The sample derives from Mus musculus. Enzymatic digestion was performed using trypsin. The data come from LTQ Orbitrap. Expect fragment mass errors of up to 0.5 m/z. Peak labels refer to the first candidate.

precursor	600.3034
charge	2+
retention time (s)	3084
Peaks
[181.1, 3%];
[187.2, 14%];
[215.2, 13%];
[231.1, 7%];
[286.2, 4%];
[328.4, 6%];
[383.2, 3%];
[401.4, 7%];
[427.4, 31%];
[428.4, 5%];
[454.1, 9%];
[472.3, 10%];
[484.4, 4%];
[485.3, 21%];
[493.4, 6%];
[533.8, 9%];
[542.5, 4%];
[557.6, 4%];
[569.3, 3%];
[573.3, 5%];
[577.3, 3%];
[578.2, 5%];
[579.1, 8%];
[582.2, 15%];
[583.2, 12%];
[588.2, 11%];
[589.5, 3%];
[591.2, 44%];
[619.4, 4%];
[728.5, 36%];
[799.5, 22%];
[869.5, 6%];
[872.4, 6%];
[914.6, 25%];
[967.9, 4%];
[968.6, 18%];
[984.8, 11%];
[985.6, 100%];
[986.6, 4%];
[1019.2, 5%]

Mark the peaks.
181.1 y1, 328.4 y2, 427.4 y3, 542.5 y4, 728.5 y6, 799.5 y7, 914.6 y8, 985.6 y9, 493.4 y9^2+, 215.2 b2, 286.2 b3, 401.4 b4, 472.3 b5, 872.4 b9, 968.6 y9-NH3, 484.4 y9-H2O^2+, 383.2 b4-H2O, 187.2 a2, 573.3 a6, 591.2 parent-H2O^2+, 428.4 y3 iso1, 986.6 y9 iso1

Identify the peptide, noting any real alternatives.
TLADAEGDVFR(+6)
Estimated confidence: 0.99

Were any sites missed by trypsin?
None.